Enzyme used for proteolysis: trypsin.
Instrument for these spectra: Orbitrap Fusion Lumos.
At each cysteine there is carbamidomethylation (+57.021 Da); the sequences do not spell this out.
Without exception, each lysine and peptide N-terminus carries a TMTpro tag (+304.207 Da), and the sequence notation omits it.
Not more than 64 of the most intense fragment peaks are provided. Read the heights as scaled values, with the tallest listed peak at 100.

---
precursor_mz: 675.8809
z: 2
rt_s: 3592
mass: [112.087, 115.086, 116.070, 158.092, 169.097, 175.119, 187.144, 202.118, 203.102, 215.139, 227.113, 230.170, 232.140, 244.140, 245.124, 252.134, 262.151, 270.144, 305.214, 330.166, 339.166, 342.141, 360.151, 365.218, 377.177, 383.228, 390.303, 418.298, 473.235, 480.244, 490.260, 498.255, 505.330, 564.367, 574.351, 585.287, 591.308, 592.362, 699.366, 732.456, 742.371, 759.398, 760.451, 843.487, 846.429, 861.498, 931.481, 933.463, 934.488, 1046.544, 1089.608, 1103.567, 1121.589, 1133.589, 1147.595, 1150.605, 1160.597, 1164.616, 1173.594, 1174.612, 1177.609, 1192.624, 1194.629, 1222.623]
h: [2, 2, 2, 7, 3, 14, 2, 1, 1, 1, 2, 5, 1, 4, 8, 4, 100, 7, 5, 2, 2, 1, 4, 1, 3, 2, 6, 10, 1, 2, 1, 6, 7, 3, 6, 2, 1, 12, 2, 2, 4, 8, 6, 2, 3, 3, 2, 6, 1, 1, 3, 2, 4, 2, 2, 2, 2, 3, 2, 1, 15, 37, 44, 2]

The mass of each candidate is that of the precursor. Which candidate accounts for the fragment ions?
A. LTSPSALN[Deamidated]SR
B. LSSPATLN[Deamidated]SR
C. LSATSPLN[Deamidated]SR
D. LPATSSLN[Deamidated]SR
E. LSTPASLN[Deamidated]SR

B fits best. Compare the matched b and y ions: 8 for A, 14 for B, 10 for C, 8 for D and 10 for E.

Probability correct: 99%
What each peak is: {"112.087": "imm R-NH3", "158.092": "y(1)-NH3", "169.097": "int(PA)", "175.119": "y(1)", "187.144": "int(TL-CO)", "215.139": "int(TL)", "244.140": "y(2)-H2O", "245.124": "y(2)-NH3", "252.134": "int(PAT-H2O)", "262.151": "y(2)", "270.144": "int(PAT)", "305.214": "intact tag", "330.166": "int(TLN[Deamidated])", "360.151": "y(3)-NH3", "377.177": "y(3)", "383.228": "int(PATL)", "390.303": "a(1)", "418.298": "b(1)", "473.235": "y(4)-NH3", "490.260": "y(4)", "498.255": "int(PATLN[Deamidated])", "505.330": "b(2)", "564.367": "a(3)", "574.351": "b(3)-H2O", "585.287": "int(PATLN[Deamidated]S)", "591.308": "y(5)", "592.362": "b(3)", "732.456": "a(5)", "742.371": "y(7)-NH3", "759.398": "y(7)", "760.451": "b(5)", "843.487": "b(6)-H2O", "846.429": "y(8)", "861.498": "b(6)", "933.463": "y(9)", "1089.608": "b(8)"}